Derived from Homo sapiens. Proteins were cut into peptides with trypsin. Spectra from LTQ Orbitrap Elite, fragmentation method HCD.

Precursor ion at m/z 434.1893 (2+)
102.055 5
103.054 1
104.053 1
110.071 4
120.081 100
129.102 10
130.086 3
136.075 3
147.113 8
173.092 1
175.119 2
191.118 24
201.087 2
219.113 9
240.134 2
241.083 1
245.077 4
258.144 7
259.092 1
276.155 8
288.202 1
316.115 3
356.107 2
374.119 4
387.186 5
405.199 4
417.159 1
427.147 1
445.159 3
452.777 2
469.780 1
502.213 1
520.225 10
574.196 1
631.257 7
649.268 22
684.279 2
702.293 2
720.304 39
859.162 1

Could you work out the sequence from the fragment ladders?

The precursor at m/z 434.1893, charge 2+, has a neutral mass of 866.364 Da.

y series, read from the C-terminus, starting from water plus a proton (19.018):
y1 147.113: +128.095 = K
y2 276.155: +129.042 = E
y3 405.199: +129.044 = E
y4 520.225: +115.026 = D
y5 649.268: +129.043 = E
y6 720.304: +71.036 = A
Step from the last y ion to MH+: 147.07 = F

The peptide comes out as FAEDEEK, calculated mass 866.366 Da.

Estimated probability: 99%
Assignments:
102.055: imm E
120.081: imm F
129.102: y1-18
130.086: y1-17
147.113: y1
173.092: AE-28 internal
191.118: a2
201.087: AE internal
219.113: b2
241.083: EE-18 internal
245.077: ED internal
258.144: y2-18
259.092: EE internal
276.155: y2
316.115: AED internal
356.107: EDE-18 internal
374.119: EDE internal
387.186: y3-18
405.199: y3
445.159: AEDE internal
502.213: y4-18
520.225: y4
631.257: y5-18
649.268: y5
702.293: y6-18
720.304: y6